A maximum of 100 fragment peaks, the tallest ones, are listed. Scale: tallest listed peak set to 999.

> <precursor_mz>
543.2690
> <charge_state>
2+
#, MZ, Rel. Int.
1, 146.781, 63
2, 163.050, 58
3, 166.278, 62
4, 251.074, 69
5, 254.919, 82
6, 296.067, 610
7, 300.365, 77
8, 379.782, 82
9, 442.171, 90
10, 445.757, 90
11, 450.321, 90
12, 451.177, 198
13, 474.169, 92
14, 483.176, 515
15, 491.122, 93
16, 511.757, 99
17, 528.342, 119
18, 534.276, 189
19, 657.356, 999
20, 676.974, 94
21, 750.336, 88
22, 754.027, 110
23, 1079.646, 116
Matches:
1) NWQHKNMK [weak, 60%]
2) none of these [weak, 40%]
Annotation: 657.356 [y5]

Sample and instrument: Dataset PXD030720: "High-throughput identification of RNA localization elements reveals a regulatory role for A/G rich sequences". Organism(s): Mus musculus. Sample conditions: material: RNA pull-down eluate from differentiated neuronal cell lysate; extract: desthiobiotinylated RNA affinity purification. Cleaved with trypsin. Which instrument? Q Exactive HF. Multiply charged fragments may be listed at their singly charged m/z, since the data were charge-deconvoluted.